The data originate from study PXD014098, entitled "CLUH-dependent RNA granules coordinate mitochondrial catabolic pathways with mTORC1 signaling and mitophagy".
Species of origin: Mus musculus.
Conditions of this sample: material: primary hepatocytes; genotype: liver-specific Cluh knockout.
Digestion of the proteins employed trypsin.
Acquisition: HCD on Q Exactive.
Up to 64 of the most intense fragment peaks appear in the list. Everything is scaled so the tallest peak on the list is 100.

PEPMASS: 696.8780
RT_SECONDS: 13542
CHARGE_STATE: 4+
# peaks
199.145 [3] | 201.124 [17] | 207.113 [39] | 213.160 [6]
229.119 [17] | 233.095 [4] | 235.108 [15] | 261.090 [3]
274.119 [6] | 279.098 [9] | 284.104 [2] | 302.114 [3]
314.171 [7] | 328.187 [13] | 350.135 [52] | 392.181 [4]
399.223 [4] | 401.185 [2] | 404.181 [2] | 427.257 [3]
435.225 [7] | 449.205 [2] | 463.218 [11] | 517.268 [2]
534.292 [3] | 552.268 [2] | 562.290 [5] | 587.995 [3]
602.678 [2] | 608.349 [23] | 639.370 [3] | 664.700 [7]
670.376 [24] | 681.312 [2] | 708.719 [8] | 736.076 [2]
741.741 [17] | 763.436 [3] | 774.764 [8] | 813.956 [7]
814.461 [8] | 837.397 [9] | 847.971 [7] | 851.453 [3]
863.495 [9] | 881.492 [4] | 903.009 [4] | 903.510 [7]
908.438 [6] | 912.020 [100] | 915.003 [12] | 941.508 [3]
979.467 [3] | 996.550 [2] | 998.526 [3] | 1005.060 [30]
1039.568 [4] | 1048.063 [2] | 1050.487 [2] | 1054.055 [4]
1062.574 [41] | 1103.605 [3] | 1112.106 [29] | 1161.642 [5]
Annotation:
ion	m/z
y5	639.370
y7	881.492
y12^2	763.436
y13^2	813.956
y14^2	863.495
y15^2	912.020
y15^3	608.349
y16^2	1005.060
y16^3	670.376
y17^2	1062.574
y17^3	708.719
y18^2	1112.106
y18^3	741.741
y19^2	1161.642
y19^3	774.764
b2	235.108
b3	350.135
b4	463.218
b5	562.290
y2-17	201.124
y15-18^2	903.009
y15-17^2	903.510
y16-17^2	996.550
y17-17^2	1054.055
a2	207.113
a4	435.225
a5	534.292
internal VV	199.145
internal LV	213.160
internal DL	229.119
internal DW-28	274.119
internal YD	279.098
internal DW	302.114
internal VVD	314.171
internal DLV	328.187
internal YDL	392.181
internal VDW	401.185
internal DLVV	427.257
y13^2 iso1	814.461
ID: AYDLVVDWPVTLVREFIERQHAK (99%)
Mods: none | Monoisotopic mass: 2783.4759 Da | Mass error: +2.5 ppm | Matched intensity: 85% | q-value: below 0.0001 | From protein: NADH dehydrogenase [ubiquinone] 1 beta subcomplex subunit 10 (Ndufb10, Q9DCS9) | Species: Mus musculus | Precursor neutral mass: 2783.483 Da